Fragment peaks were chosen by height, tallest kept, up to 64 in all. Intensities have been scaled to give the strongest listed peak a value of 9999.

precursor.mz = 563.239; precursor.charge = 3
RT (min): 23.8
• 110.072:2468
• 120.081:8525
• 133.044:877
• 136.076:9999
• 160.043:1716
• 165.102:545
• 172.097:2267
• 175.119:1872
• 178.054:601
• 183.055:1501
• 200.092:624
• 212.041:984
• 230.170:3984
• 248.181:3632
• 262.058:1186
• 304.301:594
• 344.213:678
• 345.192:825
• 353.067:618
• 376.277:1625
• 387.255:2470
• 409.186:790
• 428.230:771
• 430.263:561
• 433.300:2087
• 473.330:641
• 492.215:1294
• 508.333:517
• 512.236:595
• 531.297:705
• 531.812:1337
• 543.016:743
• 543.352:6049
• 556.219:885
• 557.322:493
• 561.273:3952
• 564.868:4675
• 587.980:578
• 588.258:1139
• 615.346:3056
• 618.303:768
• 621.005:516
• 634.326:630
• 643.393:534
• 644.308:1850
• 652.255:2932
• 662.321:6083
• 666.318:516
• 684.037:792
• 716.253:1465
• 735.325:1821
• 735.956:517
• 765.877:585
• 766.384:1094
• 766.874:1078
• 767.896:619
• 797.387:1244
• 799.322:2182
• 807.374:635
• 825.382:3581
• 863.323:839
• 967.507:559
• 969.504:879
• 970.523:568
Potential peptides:
* (tmt)-ESDTYFC(cam)M(ox)SM(ox)R (near certain)
Mods: a TMT 6/10/11-plex tag on the N-terminus, carbamidomethylation on C7, oxidation on M8 and oxidation on M10 | Monoisotopic mass: 1686.6891 Da | Intensity explained: 48% | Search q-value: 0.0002 | Neutral mass: 1686.695 Da
Fragment matches: 120.08 imm. F; 133.04 imm. C(cam); 136.08 imm. Y; 175.12 y1; 230.17 whole tag; 345.19 y3-CH4SO; 409.19 y3; 556.22 y4; 561.27 b3; 634.33 a4; 644.31 b4-H2O; 652.26 y5-CH4SO; 662.32 b4; 716.25 y5; 797.39 a5; 799.32 y6-CH4SO; 807.37 b5-H2O; 825.38 b5; 863.32 y6

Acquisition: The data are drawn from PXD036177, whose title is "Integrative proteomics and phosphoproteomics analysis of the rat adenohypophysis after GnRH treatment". Organism: Rattus norvegicus. Proteins were cut into peptides with trypsin. Instrument used: Q Exactive HF. Fragmentation used: HCD.